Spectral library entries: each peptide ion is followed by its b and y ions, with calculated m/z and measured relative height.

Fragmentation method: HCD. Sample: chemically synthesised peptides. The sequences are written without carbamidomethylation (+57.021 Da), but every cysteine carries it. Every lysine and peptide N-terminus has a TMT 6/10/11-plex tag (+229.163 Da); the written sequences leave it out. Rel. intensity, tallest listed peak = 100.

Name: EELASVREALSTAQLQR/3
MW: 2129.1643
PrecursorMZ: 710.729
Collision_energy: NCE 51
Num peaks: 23
175.1190 89 y1+
303.1775 14 y2+
359.2128 52 b1+
416.2616 8 y3+
488.2554 100 b2+
507.7927 5 b7++
544.3202 4 y4+
572.3140 8 b8++
601.3395 58 b3+
607.8326 9 b9++
615.3573 8 y5+
664.3746 4 b10++
672.3766 46 b4+
686.3888 1 y12++
707.8906 3 b11++
716.4050 4 y6+
758.4144 5 b12++
759.4086 34 b5+
803.4370 12 y7+
858.4770 5 b6+
916.5211 5 y8+
987.5582 5 y9+
1116.6007 3 y10+

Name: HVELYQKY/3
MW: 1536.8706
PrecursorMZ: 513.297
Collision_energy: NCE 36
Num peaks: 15
182.0812 5 y1+
184.1182 2 b1++
233.6524 6 b2++
298.1737 36 b3++
354.7157 15 b4++
367.2291 54 b1+
466.2975 29 b2+
539.3391 53 y2+
595.3401 100 b3+
667.3976 38 y3+
678.9056 2 b7++
708.4242 48 b4+
830.4610 20 y4+
871.4875 8 b5+
943.5450 4 y5+

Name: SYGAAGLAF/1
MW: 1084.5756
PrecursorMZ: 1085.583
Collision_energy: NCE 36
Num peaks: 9
237.1234 4 y2+
317.2022 47 b1+
480.2656 29 b2+
537.2870 66 b3+
608.3242 83 b4+
679.3613 57 b5+
736.3827 100 b6+
849.4668 29 b7+
920.5039 12 b8+

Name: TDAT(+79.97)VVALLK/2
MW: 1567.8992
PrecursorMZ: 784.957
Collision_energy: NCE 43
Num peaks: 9
331.2179 37 b1+
376.2757 100 y1+
446.2448 99 b2+
489.3598 41 y2+
517.2819 21 b3+
602.4438 24 y3+
673.4810 30 y4+
772.5494 18 y5+
871.6178 7 y6+

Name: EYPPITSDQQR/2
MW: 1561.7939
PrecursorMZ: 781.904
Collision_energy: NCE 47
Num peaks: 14
175.1190 37 y1+
303.1775 8 y2+
359.2128 100 b1+
431.2361 37 y3+
521.2698 1 y9++
522.2761 51 b2+
546.2631 3 y4+
619.3289 7 b3+
633.2951 3 y5+
734.3428 5 y6+
829.4657 2 b5+
847.4268 1 y7+
944.4796 4 y8+
1041.5323 3 y9+

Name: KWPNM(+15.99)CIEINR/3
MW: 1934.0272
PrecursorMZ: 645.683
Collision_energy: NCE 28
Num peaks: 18
175.1190 63 y1+
289.1619 13 y2+
294.2177 35 b1++
387.2574 100 b2++
402.2459 34 y3+
492.8052 33 b4++
531.2885 14 y4+
566.3229 17 b5++
581.7708 20 y9++
587.4281 20 b1+
644.3726 19 y5+
702.8802 17 b7++
767.4016 46 b8++
773.5074 16 b2+
804.4033 13 y6+
823.9436 11 b9++
880.9650 15 b10++
1162.5343 6 y9+

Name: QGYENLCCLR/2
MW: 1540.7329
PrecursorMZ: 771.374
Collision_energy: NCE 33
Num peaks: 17
175.1190 47 y1+
288.2030 6 y2+
358.2288 54 b1+
415.2502 15 b2+
448.2337 5 y3+
578.3136 22 b3+
608.2643 8 y4+
707.3562 36 b4+
721.3484 6 y5+
821.3991 57 b5+
835.3913 31 y6+
934.4832 42 b6+
964.4339 20 y7+
1094.5138 26 b7+
1127.4972 22 y8+
1184.5187 100 y9+
1254.5444 13 b8+

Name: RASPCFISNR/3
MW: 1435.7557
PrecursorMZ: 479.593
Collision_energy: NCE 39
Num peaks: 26
175.1190 76 y1+
193.6393 34 b1++
229.1579 14 b2++
245.1426 2 y4++
272.6739 29 b3++
289.1619 11 y2+
321.2003 16 b4++
376.1939 100 y3+
386.2713 4 b1+
398.6922 1 y6++
401.2156 86 b5++
447.2185 11 y7++
457.3084 2 b2+
474.7498 77 b6++
489.2780 77 y4+
531.2918 26 b7++
544.3405 4 b3+
574.8078 17 b8++
631.8293 13 b9++
636.3464 55 y5+
796.3770 20 y6+
801.4239 7 b5+
893.4298 14 y7+
948.4923 7 b6+
980.4619 4 y8+
1051.4989 3 y9+

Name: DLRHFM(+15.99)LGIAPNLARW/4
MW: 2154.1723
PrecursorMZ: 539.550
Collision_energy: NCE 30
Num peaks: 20
345.1971 4 b1+
349.1865 6 b6+++
361.1983 3 y2+
378.7112 67 y6++
386.8812 6 b7+++
405.8884 19 b8+++
414.2298 7 y7++
432.2354 27 y3+
449.7585 2 b5++
467.2621 3 b10+++
523.2762 9 b6++
545.3195 21 y4+
579.8182 5 b7++
608.3289 64 b8++
659.3624 28 y5+
664.8710 85 b9++
700.3895 100 b10++
756.4152 45 y6+
805.9374 13 b12++
827.4523 4 y7+

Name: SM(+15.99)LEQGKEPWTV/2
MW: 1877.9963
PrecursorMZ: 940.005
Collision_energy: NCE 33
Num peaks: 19
219.1339 5 y2+
317.2022 33 b1+
464.2376 16 b2+
502.2660 34 y4+
577.3217 12 b3+
624.8547 18 b7++
689.3760 100 b8++
737.9024 12 b9++
830.9421 55 b10++
834.4229 11 b5+
881.4659 45 b11++
988.5665 6 y6+
1045.5880 23 y7+
1173.6465 17 y8+
1248.7023 5 b7+
1302.6891 12 y9+
1377.7449 11 b8+
1415.7732 7 y10+
1660.8770 9 b10+